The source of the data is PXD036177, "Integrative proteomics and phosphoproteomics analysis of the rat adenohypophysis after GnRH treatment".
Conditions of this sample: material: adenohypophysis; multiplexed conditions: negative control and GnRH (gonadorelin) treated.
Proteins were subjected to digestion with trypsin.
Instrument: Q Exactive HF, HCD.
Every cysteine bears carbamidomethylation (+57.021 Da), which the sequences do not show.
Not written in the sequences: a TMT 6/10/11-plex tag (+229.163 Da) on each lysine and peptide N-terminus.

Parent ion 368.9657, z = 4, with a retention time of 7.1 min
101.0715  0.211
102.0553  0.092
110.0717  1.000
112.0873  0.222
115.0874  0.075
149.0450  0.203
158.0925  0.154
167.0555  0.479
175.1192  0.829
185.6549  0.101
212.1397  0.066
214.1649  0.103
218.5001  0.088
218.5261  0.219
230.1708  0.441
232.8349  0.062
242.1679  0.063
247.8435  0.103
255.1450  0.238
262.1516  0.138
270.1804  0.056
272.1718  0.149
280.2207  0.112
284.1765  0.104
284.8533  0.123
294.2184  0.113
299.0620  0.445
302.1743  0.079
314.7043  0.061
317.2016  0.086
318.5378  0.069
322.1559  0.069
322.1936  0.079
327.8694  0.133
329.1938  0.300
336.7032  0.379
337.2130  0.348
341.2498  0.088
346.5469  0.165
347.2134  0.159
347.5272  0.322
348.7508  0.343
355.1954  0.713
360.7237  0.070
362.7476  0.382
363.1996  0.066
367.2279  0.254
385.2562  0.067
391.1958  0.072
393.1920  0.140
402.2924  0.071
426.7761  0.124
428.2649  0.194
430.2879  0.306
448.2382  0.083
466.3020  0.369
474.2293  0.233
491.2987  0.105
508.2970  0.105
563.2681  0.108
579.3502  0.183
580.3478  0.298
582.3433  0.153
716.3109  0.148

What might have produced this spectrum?
KHQEVAM[+15.9949]R (confidence 0.99)

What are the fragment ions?
mz,ion
101.0715,Q immonium
102.0553,E immonium
110.0717,H immonium
112.0873,R-NH3 immonium
158.0925,y1-NH3
175.1192,y1
230.1708,whole tag
242.1679,b2(3+)
284.8533,b3(3+)
294.2184,b1(2+)
322.1559,y2
327.8694,b4(3+)
329.1938,y3-CH4SO
362.7476,b2(2+)
393.1920,y3
426.7761,b3(2+)
428.2649,y4-CH4SO
491.2987,b4(2+)

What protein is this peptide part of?
HCLS1-binding protein 3 (RGD1311331_predicted, A6HAL7), residues 215 to 222; the same sequence is also encoded elsewhere (other genes: 1).

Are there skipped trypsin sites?
missed=1; after K1.